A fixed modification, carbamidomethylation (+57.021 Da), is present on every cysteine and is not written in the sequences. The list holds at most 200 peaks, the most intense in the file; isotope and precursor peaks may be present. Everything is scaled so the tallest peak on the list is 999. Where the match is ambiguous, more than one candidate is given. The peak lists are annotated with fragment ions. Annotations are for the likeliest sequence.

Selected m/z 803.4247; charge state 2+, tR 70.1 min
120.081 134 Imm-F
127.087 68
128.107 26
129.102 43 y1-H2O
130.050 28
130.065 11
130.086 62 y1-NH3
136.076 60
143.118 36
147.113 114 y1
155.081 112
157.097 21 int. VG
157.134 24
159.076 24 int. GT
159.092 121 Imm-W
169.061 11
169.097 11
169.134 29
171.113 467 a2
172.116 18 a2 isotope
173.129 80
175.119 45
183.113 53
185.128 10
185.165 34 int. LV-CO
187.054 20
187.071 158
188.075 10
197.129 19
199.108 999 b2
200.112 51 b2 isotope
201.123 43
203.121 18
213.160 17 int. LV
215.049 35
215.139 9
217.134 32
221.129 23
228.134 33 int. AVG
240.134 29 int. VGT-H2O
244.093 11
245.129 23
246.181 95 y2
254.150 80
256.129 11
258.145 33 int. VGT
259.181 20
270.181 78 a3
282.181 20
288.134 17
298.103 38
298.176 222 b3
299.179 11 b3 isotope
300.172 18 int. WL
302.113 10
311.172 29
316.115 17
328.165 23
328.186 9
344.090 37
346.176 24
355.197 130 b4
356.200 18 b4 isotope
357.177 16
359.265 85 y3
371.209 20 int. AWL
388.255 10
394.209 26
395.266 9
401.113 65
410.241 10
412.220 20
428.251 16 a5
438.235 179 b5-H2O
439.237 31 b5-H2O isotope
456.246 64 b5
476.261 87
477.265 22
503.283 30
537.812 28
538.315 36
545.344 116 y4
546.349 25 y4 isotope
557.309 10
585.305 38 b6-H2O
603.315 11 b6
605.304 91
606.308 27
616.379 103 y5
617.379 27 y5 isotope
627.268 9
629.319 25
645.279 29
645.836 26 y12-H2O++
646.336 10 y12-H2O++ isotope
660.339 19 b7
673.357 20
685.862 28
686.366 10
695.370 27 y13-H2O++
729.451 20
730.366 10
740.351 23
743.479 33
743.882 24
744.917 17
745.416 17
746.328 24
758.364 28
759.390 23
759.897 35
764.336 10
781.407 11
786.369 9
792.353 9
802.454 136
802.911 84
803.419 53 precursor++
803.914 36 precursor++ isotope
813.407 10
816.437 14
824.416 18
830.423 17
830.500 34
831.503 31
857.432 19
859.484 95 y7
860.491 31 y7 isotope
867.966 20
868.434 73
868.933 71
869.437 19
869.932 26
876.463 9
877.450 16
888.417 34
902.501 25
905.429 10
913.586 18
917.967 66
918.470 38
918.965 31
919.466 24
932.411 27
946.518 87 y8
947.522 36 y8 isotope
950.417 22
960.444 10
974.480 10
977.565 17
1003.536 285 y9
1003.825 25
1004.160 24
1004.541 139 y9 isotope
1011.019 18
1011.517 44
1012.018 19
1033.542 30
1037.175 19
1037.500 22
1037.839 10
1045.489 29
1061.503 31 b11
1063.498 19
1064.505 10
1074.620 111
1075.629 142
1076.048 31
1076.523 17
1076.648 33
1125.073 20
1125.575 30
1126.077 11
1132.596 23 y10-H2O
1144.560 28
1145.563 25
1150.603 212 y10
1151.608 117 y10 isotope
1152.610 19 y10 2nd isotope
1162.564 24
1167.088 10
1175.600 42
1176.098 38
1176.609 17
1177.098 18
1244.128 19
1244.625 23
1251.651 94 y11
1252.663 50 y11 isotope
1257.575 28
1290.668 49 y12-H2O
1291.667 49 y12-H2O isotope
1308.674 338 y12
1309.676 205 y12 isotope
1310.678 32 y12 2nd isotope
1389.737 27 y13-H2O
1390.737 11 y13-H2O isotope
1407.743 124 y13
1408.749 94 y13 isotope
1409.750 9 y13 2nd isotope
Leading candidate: (+26.02)-TAVGTFGSGWAWLVK (likely)

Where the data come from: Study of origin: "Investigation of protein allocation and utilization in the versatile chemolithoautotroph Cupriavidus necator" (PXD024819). Species sampled: Cupriavidus necator H16. The sample: strain: H16 (DSM 428); genome: GCA_000009285.2; material: whole cells; setting: chemostat steady state; medium: minimal medium, ammonium limitation (fructose carbon source); dilution rate: 0.20 per hour. Proteolysis was carried out with trypsin. MS instrument: Q Exactive HF | fragmentation: HCD.